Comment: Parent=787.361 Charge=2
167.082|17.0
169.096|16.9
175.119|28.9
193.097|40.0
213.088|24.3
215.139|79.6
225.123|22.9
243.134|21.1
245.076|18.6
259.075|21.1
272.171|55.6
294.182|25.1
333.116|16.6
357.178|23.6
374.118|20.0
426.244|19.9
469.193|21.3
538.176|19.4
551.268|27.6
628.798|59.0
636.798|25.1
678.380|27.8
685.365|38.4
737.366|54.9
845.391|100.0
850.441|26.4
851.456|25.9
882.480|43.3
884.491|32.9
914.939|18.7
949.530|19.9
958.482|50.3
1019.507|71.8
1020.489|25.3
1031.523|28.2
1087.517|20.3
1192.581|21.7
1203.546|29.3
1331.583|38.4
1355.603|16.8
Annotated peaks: 175.119 y1 +R; 272.171 y2 +P; 685.365 y6; 845.391 y7 +C[+57.0215]; 958.482 y8 +I; 1087.517 y9 +E; 1331.583 y11 +ED; 243.134 b2 +EI; 225.123 b2-H2O; 469.193 b4-H2O; 215.139 a2; 357.178 internal-ENI; 374.118 internal-EDE
Proposed sequence: EIEDEIC[+57.0215]GENIPR, probability 0.99
Chemical formula: C64H104N18O26S; Cleavages seen: 7 of 12; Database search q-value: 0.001; Species: Aquifex aeolicus; Order taken from the database: E1-I2, E3-D4, G8-I11

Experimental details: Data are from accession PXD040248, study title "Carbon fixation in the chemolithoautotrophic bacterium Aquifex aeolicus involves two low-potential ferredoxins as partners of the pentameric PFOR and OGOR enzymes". In terms of species, the sample is from Aquifex aeolicus. The sample: strain: VF5; material: cells; medium: SME mineral medium with thiosulfate under H2/CO2; time: late exponential phase; extract: total protein extract (5% SDS), S-Trap digestion. Digestion enzyme: trypsin. Recorded with HCD fragmentation (instrument: Q Exactive).